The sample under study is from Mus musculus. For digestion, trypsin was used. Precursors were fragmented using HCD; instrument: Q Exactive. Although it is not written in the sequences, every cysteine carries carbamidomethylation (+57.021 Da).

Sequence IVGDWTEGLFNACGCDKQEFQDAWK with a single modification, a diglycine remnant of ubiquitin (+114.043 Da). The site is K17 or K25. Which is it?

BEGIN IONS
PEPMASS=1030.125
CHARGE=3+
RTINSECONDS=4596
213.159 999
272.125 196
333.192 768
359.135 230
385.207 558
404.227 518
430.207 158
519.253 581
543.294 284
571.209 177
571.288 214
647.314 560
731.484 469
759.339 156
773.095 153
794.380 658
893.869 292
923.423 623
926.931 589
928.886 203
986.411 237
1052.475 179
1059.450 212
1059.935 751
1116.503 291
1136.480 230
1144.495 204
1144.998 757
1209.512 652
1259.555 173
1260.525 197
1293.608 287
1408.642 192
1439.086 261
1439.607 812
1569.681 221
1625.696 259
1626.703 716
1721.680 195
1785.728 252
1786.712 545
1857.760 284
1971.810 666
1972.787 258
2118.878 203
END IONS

The peptide is IVGDWTEGLFNACGCDK[GG]QEFQDAWK; the site is K17. y2 at 333.192, y6 at 794.380 and y7 at 923.423 can be explained by K17 but not by K25.

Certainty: near certain
Peak identities:
y2: 333.192
y3: 404.227
y4: 519.253
y5: 647.314
y6: 794.380
y7: 923.423
y9: 1293.608
y10: 1408.642
y12: 1625.696
y13: 1785.728
y14^2: 928.886
y16^2: 1059.450
y18^2: 1144.495
b2: 213.159
b4: 385.207
b5: 571.288
a5: 543.294
int(VGD): 272.125
int(GDW): 359.135